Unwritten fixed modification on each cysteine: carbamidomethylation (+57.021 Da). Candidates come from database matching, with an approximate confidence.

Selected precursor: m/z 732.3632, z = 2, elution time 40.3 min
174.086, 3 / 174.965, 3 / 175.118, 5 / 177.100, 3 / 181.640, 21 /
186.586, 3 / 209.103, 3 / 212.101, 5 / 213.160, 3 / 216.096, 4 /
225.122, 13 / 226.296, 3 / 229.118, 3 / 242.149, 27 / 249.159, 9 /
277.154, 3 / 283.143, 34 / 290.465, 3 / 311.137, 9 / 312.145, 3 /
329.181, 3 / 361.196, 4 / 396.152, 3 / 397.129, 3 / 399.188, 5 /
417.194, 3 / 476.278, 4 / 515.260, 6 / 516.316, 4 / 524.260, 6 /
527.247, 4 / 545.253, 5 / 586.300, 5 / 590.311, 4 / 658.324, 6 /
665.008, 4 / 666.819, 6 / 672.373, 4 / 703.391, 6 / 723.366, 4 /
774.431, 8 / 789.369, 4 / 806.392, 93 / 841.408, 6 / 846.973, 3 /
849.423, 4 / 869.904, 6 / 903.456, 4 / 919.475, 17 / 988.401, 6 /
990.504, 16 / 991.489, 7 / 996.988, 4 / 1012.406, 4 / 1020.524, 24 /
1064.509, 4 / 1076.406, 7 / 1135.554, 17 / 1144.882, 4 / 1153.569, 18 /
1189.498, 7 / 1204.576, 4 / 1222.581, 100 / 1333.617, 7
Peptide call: LQSDTLPNAYWR
Certainty: confident, 99%
Monoisotopic mass: 1462.7205 Da
Precursor mass error: -5.9 ppm
Cleavages seen: 8 of 11
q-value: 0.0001
Protein: Transcription initiation factor TFIID subunit 11 (TAF11, Q04226)
Location: 324-335
Measured neutral mass: 1462.712 Da
Ions assigned:
y1	175.118
internal PN	212.101
internal QS	216.096
b2-NH3	225.122
b2	242.149
b3	329.181
y2	361.196
internal SDTL	417.194
y3	524.260
b5-H2O	527.247
b5	545.253
y11-H2O^2	666.819
prec-H2O^2	723.366
y6-NH3	789.369
y6	806.392
y7	919.475
y8	1020.524
y9	1135.554
y10-H2O	1204.576
y10	1222.581
y11-NH3	1333.617

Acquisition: The sample is from Saccharomyces cerevisiae. The sample: strain: BY4741; material: isolated vacuoles; genotype: vps35 deletion; time: stationary phase. Peptides were produced with trypsin as the protease. These are HCD spectra acquired on Orbitrap Eclipse.